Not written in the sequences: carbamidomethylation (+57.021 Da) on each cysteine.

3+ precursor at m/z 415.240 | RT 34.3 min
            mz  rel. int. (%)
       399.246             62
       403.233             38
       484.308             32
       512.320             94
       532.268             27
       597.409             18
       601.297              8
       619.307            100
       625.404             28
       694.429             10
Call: RLELLSEVER
Assignment confidence: strong
Lower-ranked matches: none found
Mods: none | Molecular formula: C53H94N16O18 | Share of listed intensity explained: 77% | Backbone bonds with an ion: 4 of 9 | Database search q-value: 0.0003 | Measured neutral mass: 1242.698 Da
Marked peaks:
y3 403.233
b4 512.320
y4 532.268
a5 597.409
y5-H2O 601.297
y5 619.307
b5 625.404
b6-H2O 694.429

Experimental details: Biological source: Arabidopsis thaliana. Sample conditions: strain: Col-0; time: 2.5 weeks growth; medium: soil, 16 hour photoperiod. Digestion: trypsin. Run on Q Exactive.